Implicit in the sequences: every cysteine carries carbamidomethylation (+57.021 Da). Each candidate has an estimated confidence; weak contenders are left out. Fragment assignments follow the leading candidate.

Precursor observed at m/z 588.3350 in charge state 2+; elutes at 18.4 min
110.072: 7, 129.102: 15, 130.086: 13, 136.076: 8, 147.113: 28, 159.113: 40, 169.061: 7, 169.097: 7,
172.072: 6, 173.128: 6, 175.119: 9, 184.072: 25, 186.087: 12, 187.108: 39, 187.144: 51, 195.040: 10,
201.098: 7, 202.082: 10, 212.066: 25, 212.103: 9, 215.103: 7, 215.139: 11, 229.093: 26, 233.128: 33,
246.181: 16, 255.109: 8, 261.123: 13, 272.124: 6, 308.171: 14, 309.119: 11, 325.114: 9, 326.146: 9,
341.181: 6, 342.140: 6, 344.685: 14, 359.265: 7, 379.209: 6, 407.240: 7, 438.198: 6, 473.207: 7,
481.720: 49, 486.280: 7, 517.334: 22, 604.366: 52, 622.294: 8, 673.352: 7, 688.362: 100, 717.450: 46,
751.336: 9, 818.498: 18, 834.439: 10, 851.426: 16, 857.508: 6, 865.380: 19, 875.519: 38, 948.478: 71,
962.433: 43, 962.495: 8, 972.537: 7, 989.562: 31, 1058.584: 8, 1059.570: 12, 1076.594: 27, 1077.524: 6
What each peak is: 147.113 y1 +K, 246.181 y2 +V, 359.265 y3 +I, 517.334 y5 +GT, 604.366 y6 +S, 717.450 y7 +L, 818.498 y8 +T, 875.519 y9 +G, 989.562 y10 +N, 1076.594 y11 +S, 187.108 b2 +VS, 129.102 y1-H2O, 130.086 y1-NH3, 857.508 y9-H2O, 972.537 y10-NH3, 486.280 y10-H2O^2, 1058.584 y11-H2O, 1059.570 y11-NH3, 169.097 b2-H2O, 159.113 a2
Candidate: VSNGTLSGTIVK
P(correct): 99%
Molecular formula: C50H90N14O18
Theoretical neutral mass: 1174.6558 Da
Intensity explained: 37%
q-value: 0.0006

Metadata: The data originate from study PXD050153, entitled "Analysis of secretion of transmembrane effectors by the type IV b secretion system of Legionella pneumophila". Species sampled: Legionella pneumophila. Proteins were proteolysed with trypsin. MS/MS on Q Exactive, fragmentation by HCD.